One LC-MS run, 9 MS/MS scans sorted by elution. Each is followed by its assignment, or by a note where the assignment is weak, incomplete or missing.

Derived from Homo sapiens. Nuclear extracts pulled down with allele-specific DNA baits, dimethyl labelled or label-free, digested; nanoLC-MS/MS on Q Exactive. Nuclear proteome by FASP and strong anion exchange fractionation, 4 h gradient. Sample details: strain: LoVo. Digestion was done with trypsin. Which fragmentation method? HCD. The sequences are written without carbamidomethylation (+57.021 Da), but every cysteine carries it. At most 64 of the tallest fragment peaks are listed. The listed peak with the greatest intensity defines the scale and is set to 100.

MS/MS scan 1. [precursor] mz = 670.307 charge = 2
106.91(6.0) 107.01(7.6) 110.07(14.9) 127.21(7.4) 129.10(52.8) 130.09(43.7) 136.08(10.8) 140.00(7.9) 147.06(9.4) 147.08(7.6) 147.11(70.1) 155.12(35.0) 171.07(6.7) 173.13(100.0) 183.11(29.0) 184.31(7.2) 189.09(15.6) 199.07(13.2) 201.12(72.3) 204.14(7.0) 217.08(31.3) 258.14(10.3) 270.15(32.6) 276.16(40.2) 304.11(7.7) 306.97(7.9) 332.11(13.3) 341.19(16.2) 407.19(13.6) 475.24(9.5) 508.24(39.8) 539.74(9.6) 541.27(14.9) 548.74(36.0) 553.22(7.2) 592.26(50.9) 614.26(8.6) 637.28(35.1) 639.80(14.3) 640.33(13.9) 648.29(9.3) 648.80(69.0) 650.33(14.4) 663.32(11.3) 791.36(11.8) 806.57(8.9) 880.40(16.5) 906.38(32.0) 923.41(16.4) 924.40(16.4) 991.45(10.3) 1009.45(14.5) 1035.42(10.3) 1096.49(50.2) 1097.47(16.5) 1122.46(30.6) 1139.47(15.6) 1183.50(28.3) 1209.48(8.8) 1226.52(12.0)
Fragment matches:
- a1, 129.10
- y1-NH3, 130.09
- y1, 147.11
- y2-H2O, 258.14
- y2, 276.16
- int SSE, 304.11
- int SED, 332.11
- y3, 407.19
- y4, 508.24
- y9-H2O²⁺, 539.74
- y9²⁺, 548.74
- y10²⁺, 592.26
- y5, 637.28
- y7, 880.40
- y8, 1009.45
- y9, 1096.49
- y10, 1183.50
Peptide call: (+43.01)-LSSEDKETMEK (99%)
Bonds covered: 9 of 10
Measured neutral mass: 1338.599 Da

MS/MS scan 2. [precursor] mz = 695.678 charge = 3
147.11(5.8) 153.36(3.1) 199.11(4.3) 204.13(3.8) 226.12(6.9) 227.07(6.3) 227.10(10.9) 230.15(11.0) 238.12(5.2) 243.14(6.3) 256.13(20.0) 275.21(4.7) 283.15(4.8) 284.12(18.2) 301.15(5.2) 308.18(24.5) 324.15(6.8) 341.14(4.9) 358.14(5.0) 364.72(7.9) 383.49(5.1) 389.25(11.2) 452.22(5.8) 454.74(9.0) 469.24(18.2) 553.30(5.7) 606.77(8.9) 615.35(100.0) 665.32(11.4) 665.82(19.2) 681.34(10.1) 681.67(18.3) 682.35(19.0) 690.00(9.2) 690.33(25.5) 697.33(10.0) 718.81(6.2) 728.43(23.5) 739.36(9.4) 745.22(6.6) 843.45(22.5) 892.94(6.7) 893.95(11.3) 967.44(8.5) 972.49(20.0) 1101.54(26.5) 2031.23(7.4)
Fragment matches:
- y1, 147.11
- int PE-CO, 199.11
- int PE, 227.10
- int TK, 230.15
- int NK, 243.14
- y2, 275.21
- b2-NH3, 284.12
- b2, 301.15
- y5²⁺, 308.18
- int PEP, 324.15
- int PEN, 341.14
- int EPM, 358.14
- y6²⁺, 364.72
- y3, 389.25
- int PENK, 469.24
- y5, 615.35
- y11²⁺, 665.32
- precursor-NH3³⁺, 690.00
- y6, 728.43
- b6-NH3, 739.36
- y7, 843.45
- y15²⁺, 892.94
- y8, 972.49
- y9, 1101.54
Peptide call: (+43.01)-KETKPEPMEEDLPENKK (99%)
Bonds covered: 10 of 16
Measured neutral mass: 2084.012 Da

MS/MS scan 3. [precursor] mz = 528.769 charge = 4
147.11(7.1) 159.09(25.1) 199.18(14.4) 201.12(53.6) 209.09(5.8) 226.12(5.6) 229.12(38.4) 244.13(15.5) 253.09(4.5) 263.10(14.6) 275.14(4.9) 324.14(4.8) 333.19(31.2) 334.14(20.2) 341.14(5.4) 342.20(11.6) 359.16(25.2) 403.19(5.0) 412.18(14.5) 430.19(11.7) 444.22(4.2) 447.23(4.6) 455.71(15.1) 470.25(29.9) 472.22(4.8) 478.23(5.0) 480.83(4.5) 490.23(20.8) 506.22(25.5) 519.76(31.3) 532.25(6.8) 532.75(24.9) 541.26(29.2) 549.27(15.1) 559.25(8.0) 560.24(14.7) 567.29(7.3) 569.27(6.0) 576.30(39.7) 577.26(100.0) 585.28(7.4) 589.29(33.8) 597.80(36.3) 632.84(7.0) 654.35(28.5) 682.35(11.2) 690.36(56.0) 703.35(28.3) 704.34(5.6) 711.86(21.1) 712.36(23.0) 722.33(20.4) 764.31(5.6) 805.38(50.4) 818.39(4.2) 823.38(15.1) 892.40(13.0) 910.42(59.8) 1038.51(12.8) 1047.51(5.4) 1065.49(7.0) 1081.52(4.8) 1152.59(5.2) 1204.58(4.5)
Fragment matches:
- y1, 147.11
- imm. W, 159.09
- int ID-CO, 201.12
- b2-H2O, 226.12
- int ID, 229.12
- b2, 244.13
- int HD, 253.09
- int DF, 263.10
- y6³⁺, 275.14
- int HW, 324.14
- y2, 333.19
- int DFA, 334.14
- b3-H2O, 341.14
- int IDI, 342.20
- b3, 359.16
- b7²⁺, 403.19
- int DFAI, 447.23
- y7²⁺, 455.71
- y3, 470.25
- a4, 478.23
- b4, 506.22
- y8-H2O²⁺, 532.25
- y8-NH3²⁺, 532.75
- y8²⁺, 541.26
- a5, 549.27
- b5-H2O, 559.25
- b5-NH3, 560.24
- b5, 577.26
- y4, 585.28
- y9-NH3²⁺, 589.29
- y9²⁺, 597.80
- y10²⁺, 654.35
- y11-NH3²⁺, 703.35
- y5-H2O, 704.34
- y11²⁺, 711.86
- y11²⁺ M+1, 712.36
- y5, 722.33
- b7, 805.38
- y6, 823.38
- y7-H2O, 892.40
- y7, 910.42
- y8, 1081.52
Peptide call: DKDFAIDIIK(+43.01)STHDHWK (99%)
Bonds covered: 15 of 16
Measured neutral mass: 2111.047 Da

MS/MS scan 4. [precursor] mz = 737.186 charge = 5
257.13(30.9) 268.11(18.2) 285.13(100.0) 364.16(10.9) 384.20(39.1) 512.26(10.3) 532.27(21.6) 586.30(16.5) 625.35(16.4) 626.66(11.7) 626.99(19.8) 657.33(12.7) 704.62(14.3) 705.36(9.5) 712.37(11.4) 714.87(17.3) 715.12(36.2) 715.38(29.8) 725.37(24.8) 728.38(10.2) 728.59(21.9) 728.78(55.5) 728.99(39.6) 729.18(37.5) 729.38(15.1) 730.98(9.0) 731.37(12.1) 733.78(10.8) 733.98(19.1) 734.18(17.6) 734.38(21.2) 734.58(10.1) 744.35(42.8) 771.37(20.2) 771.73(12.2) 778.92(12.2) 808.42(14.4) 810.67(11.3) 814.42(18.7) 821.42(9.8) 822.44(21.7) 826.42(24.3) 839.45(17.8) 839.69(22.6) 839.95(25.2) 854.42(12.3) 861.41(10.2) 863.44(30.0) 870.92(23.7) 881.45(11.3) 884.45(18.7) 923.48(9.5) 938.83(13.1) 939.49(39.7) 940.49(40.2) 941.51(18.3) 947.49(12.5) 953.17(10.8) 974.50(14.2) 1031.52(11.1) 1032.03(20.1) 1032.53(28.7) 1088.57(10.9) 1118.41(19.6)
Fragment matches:
- b2, 285.13
- y6-NH3²⁺, 364.16
- b3, 384.20
- b4, 512.26
- y4, 532.27
- b5, 625.35
- y16³⁺, 626.66
- y16³⁺ M+1, 626.99
- b6, 712.37
- precursor-NH3⁵⁺, 733.78
- precursor-NH3⁵⁺ M+1, 733.98
- precursor-NH3⁵⁺ M+2, 734.18
- precursor-NH3⁵⁺ M+3, 734.38
- y6, 744.35
- y20³⁺, 771.73
- y13²⁺, 778.92
- b7-H2O, 808.42
- b22³⁺, 814.42
- y14²⁺, 822.44
- b7, 826.42
- y23³⁺, 863.44
- b8, 923.48
- y16²⁺, 939.49
- y18²⁺, 1032.03
- y18²⁺ M+1, 1032.53
- y19²⁺, 1088.57
Peptide call: FHVQLSNPK(+43.01)FGAHLGQPHSTTIIIRDPDELDR (99%)
Bonds covered: 17 of 31
Measured neutral mass: 3680.894 Da

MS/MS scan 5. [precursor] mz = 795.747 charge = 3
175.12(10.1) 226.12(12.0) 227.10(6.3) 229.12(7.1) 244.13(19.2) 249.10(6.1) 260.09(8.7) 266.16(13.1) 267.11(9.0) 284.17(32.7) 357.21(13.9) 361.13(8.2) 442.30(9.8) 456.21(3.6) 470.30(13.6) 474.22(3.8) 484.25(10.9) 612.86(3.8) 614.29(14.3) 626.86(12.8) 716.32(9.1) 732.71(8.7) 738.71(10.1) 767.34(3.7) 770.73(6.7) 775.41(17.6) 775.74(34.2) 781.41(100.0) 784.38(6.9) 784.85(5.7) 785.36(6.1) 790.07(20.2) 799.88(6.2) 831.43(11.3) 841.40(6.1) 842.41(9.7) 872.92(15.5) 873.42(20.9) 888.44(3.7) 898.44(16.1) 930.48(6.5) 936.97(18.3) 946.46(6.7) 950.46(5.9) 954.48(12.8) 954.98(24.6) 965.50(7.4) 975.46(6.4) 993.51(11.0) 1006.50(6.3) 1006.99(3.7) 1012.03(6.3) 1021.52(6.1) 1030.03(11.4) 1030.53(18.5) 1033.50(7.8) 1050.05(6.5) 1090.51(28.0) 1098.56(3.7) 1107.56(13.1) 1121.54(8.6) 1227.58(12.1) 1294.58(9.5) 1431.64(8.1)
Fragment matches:
- int GSD, 260.09
- y2-H2O, 266.16
- y2, 284.17
- int DIIK, 470.30
- y4, 484.25
- y11²⁺, 614.29
- y19³⁺, 738.71
- precursor-NH3³⁺, 790.07
- y7, 831.43
- y15²⁺, 872.92
- y15²⁺ M+1, 873.42
- y16²⁺, 936.97
- y8, 946.46
- y17²⁺, 993.51
- y9, 1033.50
- y18²⁺, 1050.05
- y10, 1090.51
- y19-H2O²⁺, 1098.56
- y19²⁺, 1107.56
- y11, 1227.58
Peptide call: (+43.01)-KDIIKFLQEHGSDSFLAEHK (99%)
Bonds covered: 12 of 19
Measured neutral mass: 2384.219 Da

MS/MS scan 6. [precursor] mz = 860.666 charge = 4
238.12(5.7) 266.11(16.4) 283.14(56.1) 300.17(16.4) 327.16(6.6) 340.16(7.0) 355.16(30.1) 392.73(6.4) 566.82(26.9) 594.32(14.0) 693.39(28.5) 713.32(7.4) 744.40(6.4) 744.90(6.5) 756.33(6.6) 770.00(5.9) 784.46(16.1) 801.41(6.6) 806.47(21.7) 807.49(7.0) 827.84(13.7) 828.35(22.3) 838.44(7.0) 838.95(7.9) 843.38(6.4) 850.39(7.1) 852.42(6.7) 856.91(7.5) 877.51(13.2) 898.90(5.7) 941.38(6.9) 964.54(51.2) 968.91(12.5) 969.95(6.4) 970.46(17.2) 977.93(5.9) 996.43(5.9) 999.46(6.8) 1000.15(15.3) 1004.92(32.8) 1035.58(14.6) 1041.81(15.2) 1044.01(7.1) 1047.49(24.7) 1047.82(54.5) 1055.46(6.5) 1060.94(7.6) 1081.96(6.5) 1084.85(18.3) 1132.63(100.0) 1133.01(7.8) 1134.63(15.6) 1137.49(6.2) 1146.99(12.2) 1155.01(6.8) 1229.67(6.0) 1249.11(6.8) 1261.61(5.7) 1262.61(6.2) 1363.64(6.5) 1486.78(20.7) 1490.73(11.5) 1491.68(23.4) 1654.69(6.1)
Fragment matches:
- b2-NH3, 283.14
- b2, 300.17
- int PASA, 327.16
- b3-NH3, 340.16
- int PEQ, 355.16
- y11²⁺, 566.82
- y5, 594.32
- y6, 693.39
- b7-H2O, 713.32
- b20³⁺, 770.00
- y15²⁺, 801.41
- y7, 806.47
- b8-NH3, 828.35
- y8, 877.51
- y9, 964.54
- b17-NH3²⁺, 968.91
- y10, 1035.58
- y29³⁺, 1047.49
- y29³⁺ M+1, 1047.82
- b19-NH3²⁺, 1081.96
- y11, 1132.63
- y14, 1486.78
Peptide call: (+43.01)-KQGSATDNVCHLFAEHDPEQPASAIVNFVSK (90%)
Bonds covered: 10 of 30
Measured neutral mass: 3438.635 Da

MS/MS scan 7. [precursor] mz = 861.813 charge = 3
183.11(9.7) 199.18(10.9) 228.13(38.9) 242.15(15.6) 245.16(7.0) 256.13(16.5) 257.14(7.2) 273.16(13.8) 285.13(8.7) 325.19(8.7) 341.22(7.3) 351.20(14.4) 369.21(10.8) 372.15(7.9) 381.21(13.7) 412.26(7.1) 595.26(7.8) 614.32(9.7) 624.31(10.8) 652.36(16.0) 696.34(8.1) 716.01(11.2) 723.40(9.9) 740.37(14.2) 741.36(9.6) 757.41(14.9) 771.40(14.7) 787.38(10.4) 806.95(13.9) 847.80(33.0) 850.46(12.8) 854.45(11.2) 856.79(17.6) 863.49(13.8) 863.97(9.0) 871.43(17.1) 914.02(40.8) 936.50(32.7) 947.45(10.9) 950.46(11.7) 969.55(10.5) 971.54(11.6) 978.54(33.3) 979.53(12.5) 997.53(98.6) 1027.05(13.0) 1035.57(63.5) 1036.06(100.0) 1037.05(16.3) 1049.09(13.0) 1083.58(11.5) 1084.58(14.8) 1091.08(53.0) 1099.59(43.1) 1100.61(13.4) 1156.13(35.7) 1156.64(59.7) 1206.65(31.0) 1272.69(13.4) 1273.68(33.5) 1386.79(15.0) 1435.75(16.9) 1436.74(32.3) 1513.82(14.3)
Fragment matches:
- int VQ, 228.13
- int LQ, 242.15
- a2, 245.16
- b2-NH3, 256.13
- b2, 273.16
- int LVQ, 341.22
- b3-NH3, 369.21
- int QDQ, 372.15
- y13²⁺, 757.41
- y7, 787.38
- y14²⁺, 806.95
- y15²⁺, 863.49
- y16²⁺, 914.02
- y9-H2O, 979.53
- y9, 997.53
- y18-NH3²⁺, 1027.05
- y18²⁺, 1035.57
- y19-NH3²⁺, 1091.08
- y19²⁺, 1099.59
- y20²⁺, 1156.13
- y20²⁺ M+1, 1156.64
- y21²⁺, 1206.65
- y11, 1272.69
- y13, 1513.82
Peptide call: (+43.01)-KTLQDQTLVQIFKPLTHSLSDK (98%)
Bonds covered: 11 of 21
Measured neutral mass: 2582.417 Da

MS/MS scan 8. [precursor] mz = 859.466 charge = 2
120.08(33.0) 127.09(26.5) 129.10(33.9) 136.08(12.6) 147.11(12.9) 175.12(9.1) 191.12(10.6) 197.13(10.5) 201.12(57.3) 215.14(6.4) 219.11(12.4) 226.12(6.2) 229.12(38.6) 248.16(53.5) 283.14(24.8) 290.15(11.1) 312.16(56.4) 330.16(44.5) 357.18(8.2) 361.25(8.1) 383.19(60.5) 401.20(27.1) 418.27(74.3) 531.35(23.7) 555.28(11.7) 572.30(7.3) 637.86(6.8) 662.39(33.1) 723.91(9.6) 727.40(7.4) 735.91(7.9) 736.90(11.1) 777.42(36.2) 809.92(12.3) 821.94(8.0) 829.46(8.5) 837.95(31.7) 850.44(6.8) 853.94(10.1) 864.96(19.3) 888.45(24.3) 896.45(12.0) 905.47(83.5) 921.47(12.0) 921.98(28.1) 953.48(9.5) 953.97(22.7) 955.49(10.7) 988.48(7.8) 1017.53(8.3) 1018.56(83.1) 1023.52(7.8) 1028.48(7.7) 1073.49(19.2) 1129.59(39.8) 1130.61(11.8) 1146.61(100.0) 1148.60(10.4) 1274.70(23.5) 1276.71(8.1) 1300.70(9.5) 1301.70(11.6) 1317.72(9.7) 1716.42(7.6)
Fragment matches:
- y1-H2O, 129.10
- y1, 147.11
- int LT-H2O, 197.13
- a2, 201.12
- int LT, 215.14
- b2, 229.12
- y2, 248.16
- b3-H2O, 312.16
- b3, 330.16
- int IQD, 357.18
- y3, 361.25
- b4-H2O, 383.19
- b4, 401.20
- y4, 418.27
- y5, 531.35
- b5-NH3, 555.28
- b5, 572.30
- y6, 662.39
- y7, 777.42
- precursor-H2O²⁺, 850.44
- y8-NH3, 888.45
- y8, 905.47
- y9, 1018.56
- y10-NH3, 1129.59
- y10, 1146.61
- y11-NH3, 1300.70
- y11-NH3 M+1, 1301.70
- y11, 1317.72
Peptide call: DLTAK(+43.01)QIQDMLGLTK (99%)
Bonds covered: 13 of 14
Measured neutral mass: 1716.917 Da

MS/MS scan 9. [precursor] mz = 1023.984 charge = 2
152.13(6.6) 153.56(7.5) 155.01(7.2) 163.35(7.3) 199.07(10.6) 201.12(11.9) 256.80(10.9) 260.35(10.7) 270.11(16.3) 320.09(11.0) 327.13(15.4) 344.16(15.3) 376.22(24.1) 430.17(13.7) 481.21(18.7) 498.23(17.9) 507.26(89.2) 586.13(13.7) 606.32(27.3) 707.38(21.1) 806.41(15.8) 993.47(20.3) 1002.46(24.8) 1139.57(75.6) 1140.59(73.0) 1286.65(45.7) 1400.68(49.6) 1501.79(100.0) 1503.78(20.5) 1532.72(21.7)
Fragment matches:
- int TV, 201.12
- y3, 376.22
- b5-H2O, 498.23
- y4, 507.26
- y5, 606.32
- y6, 707.38
- y10, 1139.57
- y11, 1286.65
- y12, 1400.68
Peptide call: (+43.01)-EGTGKMNFGDFLTVMTQK (65%); or EGTGK(+43.01)MNFGDFLTVMTQK (25%)
The fragments leave the site open.
Measured neutral mass: 2045.953 Da